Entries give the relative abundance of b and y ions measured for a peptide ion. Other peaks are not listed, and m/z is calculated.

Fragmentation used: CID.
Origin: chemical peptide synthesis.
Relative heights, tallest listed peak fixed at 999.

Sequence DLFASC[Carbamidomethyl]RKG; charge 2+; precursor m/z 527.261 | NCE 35
	413.21 = 999 [y7++]
	678.34 = 699 [y6]
	607.30 = 569 [y5]
	469.75 = 450 [y8++]
	825.40 = 310 [y7]
	376.19 = 220 [b3]
	229.12 = 170 [b2]
	339.67 = 100 [y6++]
	520.27 = 70 [y4]
	304.15 = 60 [y5++]
	360.24 = 60 [y3]
	447.22 = 60 [b4]
	489.74 = 60 [b8++]
	850.39 = 30 [b7]
	204.13 = 10 [y2]
	534.26 = 10 [b5]

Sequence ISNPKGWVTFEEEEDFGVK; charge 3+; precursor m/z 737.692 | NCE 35
	1032.98 = 999 [b18++]
	694.34 = 769 [y6]
	1005.98 = 769 [y17++]
	630.32 = 559 [b11++]
	952.43 = 529 [y8]
	823.38 = 500 [y7]
	614.77 = 460 [y10++]
	948.95 = 420 [y16++]
	983.53 = 380 [b9]
	882.48 = 350 [b8]
	565.30 = 320 [y5]
	665.30 = 300 [y11++]
	1081.47 = 300 [y9]
	759.37 = 270 [b13++]
	450.27 = 230 [y4]
	881.40 = 220 [b15++]
	954.94 = 210 [b16++]
	783.41 = 140 [b7]
	836.38 = 140 [y14++]
	303.20 = 130 [y3]
	714.83 = 110 [y12++]
	1049.49 = 110 [y18++]
	1130.60 = 110 [b10]
	492.27 = 100 [b9++]
	1259.64 = 90 [b11]
	541.24 = 80 [y9++]
	1228.54 = 80 [y10]
	597.34 = 70 [b6]
	900.43 = 70 [y15++]
	315.17 = 60 [b3]
	476.72 = 60 [y8++]
	412.22 = 50 [b4]
	540.31 = 50 [b5]
	1329.58 = 30 [y11]
	246.18 = 20 [y2]
	299.17 = 20 [b6++]
	392.21 = 20 [b7++]
	441.75 = 20 [b8++]
	807.87 = 20 [y13++]
	270.66 = 10 [b5++]

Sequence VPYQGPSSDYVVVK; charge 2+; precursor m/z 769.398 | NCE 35
	1050.55 = 999 [y10]
	719.86 = 729 [y13++]
	993.53 = 430 [y9]
	931.42 = 290 [b9]
	1193.55 = 260 [b11]
	1292.62 = 250 [b12]
	1341.67 = 230 [y12]
	607.38 = 210 [y5]
	671.34 = 190 [y12++]
	1094.48 = 170 [b10]
	488.25 = 160 [b4]
	1178.61 = 150 [y11]
	722.41 = 100 [y6]
	729.36 = 80 [b7]
	1391.68 = 80 [b13]
	545.27 = 70 [b5]
	246.18 = 60 [y2]
	345.25 = 60 [y3]
	360.19 = 60 [b3]
	809.44 = 60 [y7]
	444.32 = 50 [y4]
	896.47 = 40 [y8]
	589.81 = 30 [y11++]
	525.78 = 20 [y10++]
	642.32 = 20 [b6]

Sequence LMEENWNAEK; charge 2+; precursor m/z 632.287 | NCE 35
	1019.44 = 999 [y8]
	890.40 = 260 [y7]
	761.36 = 230 [y6]
	461.24 = 160 [y4]
	647.31 = 160 [y5]
	245.13 = 150 [b2]
	575.75 = 140 [y9++]
	347.19 = 110 [y3]
	503.22 = 90 [b4]
	617.26 = 80 [b5]
	374.17 = 70 [b3]
	510.23 = 70 [y8++]
	803.34 = 60 [b6]
	1117.46 = 60 [b9]
	988.42 = 50 [b8]
	1150.48 = 50 [y9]
	276.16 = 40 [y2]
	917.38 = 40 [b7]
	381.18 = 10 [y6++]

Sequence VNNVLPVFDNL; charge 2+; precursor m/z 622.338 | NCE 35
	704.36 = 999 [y6]
	540.31 = 719 [b5]
	817.45 = 140 [y7]
	736.44 = 130 [b7]
	508.24 = 110 [y4]
	427.23 = 80 [b4]
	883.50 = 70 [b8]
	361.17 = 30 [y3]
	607.31 = 30 [y5]
	328.16 = 20 [b3]
	637.37 = 20 [b6]
	1112.57 = 20 [b10]

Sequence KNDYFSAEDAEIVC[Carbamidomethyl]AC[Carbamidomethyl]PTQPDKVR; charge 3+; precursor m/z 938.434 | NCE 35
	1343.10 = 999 [y23++]
	1073.50 = 639 [y19++]
	1228.56 = 509 [y21++]
	1286.08 = 380 [y22++]
	1331.62 = 330 [y11]
	872.43 = 310 [y15++]
	614.36 = 290 [y5]
	1100.55 = 280 [y9]
	929.94 = 240 [y16++]
	1147.03 = 240 [y20++]
	1029.98 = 220 [y18++]
	1171.59 = 210 [y10]
	1270.52 = 190 [b11]
	666.31 = 150 [y11++]
	715.85 = 150 [y12++]
	402.28 = 140 [y3]
	1482.67 = 130 [b13]
	772.39 = 110 [y13++]
	1383.61 = 110 [b12]
	1430.69 = 110 [y12]
	994.46 = 100 [y17++]
	470.76 = 90 [y8++]
	668.30 = 80 [b5]
	821.86 = 80 [b14++]
	826.37 = 80 [b7]
	1070.44 = 80 [b9]
	742.42 = 70 [y6]
	843.47 = 70 [y7]
	940.52 = 70 [y8]
	985.92 = 70 [b17++]
	1141.48 = 70 [b10]
	550.78 = 60 [y9++]
	586.30 = 60 [y10++]
	635.76 = 60 [b11++]
	1320.09 = 60 [b23++]
	358.17 = 50 [b3]
	521.24 = 50 [b4]
	836.91 = 50 [y14++]
	955.42 = 50 [b8]
	755.34 = 40 [b6]
	1149.00 = 40 [b20++]
	1713.74 = 40 [b15]
	1873.77 = 40 [b16]
	334.66 = 30 [b5++]
	422.24 = 30 [y7++]
	571.24 = 30 [b10++]
	857.37 = 30 [b15++]
	517.31 = 20 [y4]
	692.31 = 20 [b12++]
	741.84 = 20 [b13++]
	1036.44 = 20 [b18++]
	1206.51 = 20 [b21++]
	1543.77 = 20 [y13]
	1642.71 = 20 [b14]
	535.72 = 10 [b9++]
	1672.81 = 10 [y14]

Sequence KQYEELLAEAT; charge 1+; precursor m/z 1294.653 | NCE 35
	1175.59 = 999 [b10]
	1104.56 = 679 [b9]
	975.51 = 400 [b8]
	904.48 = 310 [b7]
	791.39 = 110 [b6]
	678.31 = 40 [b5]
	549.27 = 20 [b4]

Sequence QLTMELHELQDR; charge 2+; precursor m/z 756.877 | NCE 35
	797.39 = 999 [y6]
	660.33 = 599 [y5]
	910.47 = 500 [y7]
	531.29 = 400 [y4]
	636.31 = 400 [y10++]
	1039.52 = 300 [y8]
	1271.60 = 300 [y10]
	418.20 = 200 [y3]
	585.78 = 200 [y9++]
	692.85 = 200 [y11++]
	1170.56 = 200 [y9]
	716.36 = 100 [b6]
	853.42 = 100 [b7]
	982.47 = 100 [b8]
	1338.64 = 100 [b11]

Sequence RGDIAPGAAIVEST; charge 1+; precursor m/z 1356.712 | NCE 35
	1150.62 = 999 [b12]
	1237.65 = 240 [b13]
	844.44 = 120 [y9]
	513.28 = 90 [b5]
	1021.58 = 90 [b11]
	922.51 = 60 [b10]
	442.24 = 50 [b4]
	667.35 = 40 [b7]
	738.39 = 40 [b8]
	809.43 = 40 [b9]
	915.48 = 20 [y10]
	1028.56 = 20 [y11]